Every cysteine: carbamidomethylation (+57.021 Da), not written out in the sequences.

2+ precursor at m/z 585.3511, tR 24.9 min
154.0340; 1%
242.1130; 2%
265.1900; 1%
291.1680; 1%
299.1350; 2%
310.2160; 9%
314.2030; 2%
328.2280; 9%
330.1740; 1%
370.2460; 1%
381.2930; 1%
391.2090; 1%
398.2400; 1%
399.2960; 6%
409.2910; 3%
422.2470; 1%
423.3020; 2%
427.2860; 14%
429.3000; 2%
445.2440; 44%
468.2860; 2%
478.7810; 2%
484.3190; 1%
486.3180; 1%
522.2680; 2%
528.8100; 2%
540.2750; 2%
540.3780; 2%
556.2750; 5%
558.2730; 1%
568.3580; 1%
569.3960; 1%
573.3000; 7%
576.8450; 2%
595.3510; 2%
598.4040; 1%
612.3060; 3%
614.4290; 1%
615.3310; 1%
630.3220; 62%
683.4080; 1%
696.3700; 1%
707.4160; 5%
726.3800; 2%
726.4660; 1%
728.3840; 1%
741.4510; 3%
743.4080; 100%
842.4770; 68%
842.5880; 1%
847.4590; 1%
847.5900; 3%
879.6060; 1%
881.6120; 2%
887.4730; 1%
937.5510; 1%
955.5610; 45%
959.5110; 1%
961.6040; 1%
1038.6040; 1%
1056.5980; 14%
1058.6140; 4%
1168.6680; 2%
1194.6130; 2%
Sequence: ITLVLGQPGSGK, probability 99%
Mods: none | Molecular formula: C52H92N14O16 | Monoisotopic mass: 1168.6816 Da | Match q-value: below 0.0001 | Residues the ladder does not order: P8-G9, S10-K12
Fragment matches: 291.1680 = y3, 445.2440 = y5, 573.3000 = y6, 630.3220 = y7, 743.4080 = y8, 842.4770 = y9, 955.5610 = y10, 1056.5980 = y11, 528.8100 = y11(2+), 328.2280 = b3, 427.2860 = b4, 540.3780 = b5, 330.1740 = y4-18, 556.2750 = y6-17, 612.3060 = y7-18, 726.3800 = y8-17, 937.5510 = y10-18, 1038.6040 = y11-18, 310.2160 = b3-18, 399.2960 = a4, 576.8450 = precursor-17(2+), 242.1130 = internal PGS, 299.1350 = internal PGSG, 398.2400 = internal VLGQ

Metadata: In terms of species, the sample is from Phytophthora nicotianae. The sample: material: zoospore flagella membrane fraction; time: zoospore stage; medium: V8 liquid medium, then 2% water agar for 7 days, zoospores released in water; extract: membrane-enriched (Mem-PER), SDS-PAGE gel band in-gel tryptic digest. The digestion used trypsin. Measurements were performed with timsTOF Pro as the instrument.